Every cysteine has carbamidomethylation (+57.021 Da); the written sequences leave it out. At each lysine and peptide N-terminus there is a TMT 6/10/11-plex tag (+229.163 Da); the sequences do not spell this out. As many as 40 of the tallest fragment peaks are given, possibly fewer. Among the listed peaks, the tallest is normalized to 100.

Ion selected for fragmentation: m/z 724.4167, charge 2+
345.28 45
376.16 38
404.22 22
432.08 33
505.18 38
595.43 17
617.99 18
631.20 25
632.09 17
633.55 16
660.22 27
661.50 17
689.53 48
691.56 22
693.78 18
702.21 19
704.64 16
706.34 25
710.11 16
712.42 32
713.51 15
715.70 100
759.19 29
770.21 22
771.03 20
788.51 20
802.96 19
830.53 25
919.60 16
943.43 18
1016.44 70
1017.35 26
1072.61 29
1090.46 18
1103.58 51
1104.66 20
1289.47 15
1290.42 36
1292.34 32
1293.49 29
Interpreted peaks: y1 +K 376.16; y2 +E 505.18; y4 +AL 689.53; y5 +V 788.51; y6 +M 919.60; y7 +P 1016.44; y8 +S 1103.58; b2 +DS 432.08; b4 +PM 660.22; b5 +V 759.19; b6 +A 830.53; b7 +L 943.43; b8 +E 1072.61; a2 404.22; b1 or y4++ 345.28; parent-H2O++ 715.70; y7 M+1 1017.35; y8 M+1 1104.66
Peptide: DSPMVALEK
Confidence in the match: very high, 99%
Modifications: only the fixed ones; Molecular formula: C58[13C]8H112N12[15N]2O19S; Calculated mass: 1446.8158 Da; Mass error: +2.1 ppm; Matched intensity: 58%; Backbone bonds with an ion: 8 of 8; Species: Mus musculus; Measured neutral mass: 1446.819 Da

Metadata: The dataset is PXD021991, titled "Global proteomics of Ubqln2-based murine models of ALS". Species in the dataset: Homo sapiens and Mus musculus. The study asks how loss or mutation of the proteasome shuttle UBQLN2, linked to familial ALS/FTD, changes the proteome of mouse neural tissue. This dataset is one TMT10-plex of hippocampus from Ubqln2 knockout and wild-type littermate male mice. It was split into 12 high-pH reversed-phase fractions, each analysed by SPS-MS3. Conditions of this sample: material: hippocampus; tmt channels: Ubqln2 knockout and wild type littermates mixed; method: TMT10-plex SPS-MS3, Orbitrap Fusion; fraction: 4. Digestion of the proteins employed trypsin. The experiment used CID for fragmentation. Fragment tolerance: 0.5 m/z.